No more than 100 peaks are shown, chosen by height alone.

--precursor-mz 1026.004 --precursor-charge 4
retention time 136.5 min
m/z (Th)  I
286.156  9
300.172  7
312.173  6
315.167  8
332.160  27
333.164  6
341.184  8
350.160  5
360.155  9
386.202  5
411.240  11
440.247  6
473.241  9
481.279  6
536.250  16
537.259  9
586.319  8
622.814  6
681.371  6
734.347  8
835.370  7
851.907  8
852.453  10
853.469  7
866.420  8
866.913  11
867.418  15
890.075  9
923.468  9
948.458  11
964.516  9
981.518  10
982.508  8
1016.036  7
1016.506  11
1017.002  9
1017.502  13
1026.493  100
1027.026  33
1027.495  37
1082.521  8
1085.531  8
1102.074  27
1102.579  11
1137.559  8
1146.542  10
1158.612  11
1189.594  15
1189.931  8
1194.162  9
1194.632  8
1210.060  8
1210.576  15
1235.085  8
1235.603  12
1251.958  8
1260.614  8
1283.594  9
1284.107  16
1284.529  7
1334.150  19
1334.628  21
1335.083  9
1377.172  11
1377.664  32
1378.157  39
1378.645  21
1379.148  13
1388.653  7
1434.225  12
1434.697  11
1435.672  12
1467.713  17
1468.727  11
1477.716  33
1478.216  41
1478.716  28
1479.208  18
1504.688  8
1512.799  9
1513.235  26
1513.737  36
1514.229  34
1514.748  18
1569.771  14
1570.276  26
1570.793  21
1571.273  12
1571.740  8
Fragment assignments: 312.173 y2 | 411.240 y3 | 852.453 y8 | 981.518 y9 | 1388.653 y12 | 866.420 y15++ | 1210.060 y20++ | 1283.594 y21++ | 1334.150 y22++ | 1377.664 y23++ | 1477.716 y25++ | 1513.235 y26++ | 1569.771 y27++ | 536.250 b4 | 1504.688 y26-NH3++ | 332.160 b3-H2O | 315.167 internal IGGS | 386.202 internal KQE | 333.164 b3-H2O 13C | 537.259 b4 13C | 1378.157 y23++ 13C | 1478.216 y25++ 13C | 1478.716 y25++ 13C2 | 1479.208 y25++ 13C3 | 1513.737 y26++ 13C | 1514.229 y26++ 13C2 | 1570.276 y27++ 13C
Assignment: YSVWIGGSILASLSTFQEMWISKQEYDESGPSIVHR
Confidence in the match: 90%
Elemental formula: C186H278N46O57S | Intensity explained: 39% | Source protein: Actin, cytoplasmic 1 (ACTB, P48975) | Neutral mass: 4099.987 Da

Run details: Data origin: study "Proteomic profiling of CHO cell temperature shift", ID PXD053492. Organism(s): Cricetulus griseus. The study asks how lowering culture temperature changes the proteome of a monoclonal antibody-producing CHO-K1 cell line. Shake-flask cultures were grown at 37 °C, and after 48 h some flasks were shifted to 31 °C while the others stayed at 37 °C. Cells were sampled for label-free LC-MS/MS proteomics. Cells were lysed in RIPA buffer with sonication, then digested with trypsin by semi-automated SP3. Peptides were separated by nano C18 reversed-phase LC with a 150 min gradient and analysed by Orbitrap DDA (top 20 HCD) in positive mode. Sample details: strain: CHO-K1 (monoclonal antibody producing); material: cells; medium: SFM-II; treatment: temperature shift to 31 °C. Digested with trypsin. Setup: Orbitrap Eclipse, HCD.